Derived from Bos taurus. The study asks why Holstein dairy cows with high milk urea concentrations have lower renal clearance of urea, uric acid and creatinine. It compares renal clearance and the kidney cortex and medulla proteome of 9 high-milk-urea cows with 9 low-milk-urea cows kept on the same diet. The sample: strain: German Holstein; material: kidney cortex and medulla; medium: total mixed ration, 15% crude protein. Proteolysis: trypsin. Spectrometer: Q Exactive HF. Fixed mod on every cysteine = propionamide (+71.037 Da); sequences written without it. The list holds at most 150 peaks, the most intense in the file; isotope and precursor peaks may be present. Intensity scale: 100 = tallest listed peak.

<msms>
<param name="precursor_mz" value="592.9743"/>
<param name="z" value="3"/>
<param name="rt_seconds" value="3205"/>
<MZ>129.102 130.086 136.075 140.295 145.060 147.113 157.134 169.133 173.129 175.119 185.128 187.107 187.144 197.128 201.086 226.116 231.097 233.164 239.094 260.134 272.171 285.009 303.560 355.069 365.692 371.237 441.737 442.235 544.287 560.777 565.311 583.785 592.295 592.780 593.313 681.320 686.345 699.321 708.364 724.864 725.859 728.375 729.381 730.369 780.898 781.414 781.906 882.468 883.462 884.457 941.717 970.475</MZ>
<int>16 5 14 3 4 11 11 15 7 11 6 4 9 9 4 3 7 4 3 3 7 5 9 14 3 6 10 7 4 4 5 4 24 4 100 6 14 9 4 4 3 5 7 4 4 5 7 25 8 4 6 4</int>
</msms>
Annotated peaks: 175.12 y1 +R, 272.17 y2 +P, 371.24 y3 +V, 686.35 y6 +AED, 882.47 y8 +PV, 441.74 y8^2, 231.10 b2 +TE, 681.32 b8-H2O, 442.24 y8^2 M+1
Assignment: TEASPAAAPVPVAEDVPR 0.90
Mods: none
Chemical formula: C77H125N21O27
Explained intensity: 20%
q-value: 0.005
Neutral mass: 1775.901 Da
Residues whose order the peaks leave open: T1-E2, A3-V10, P11-V12, A13-D15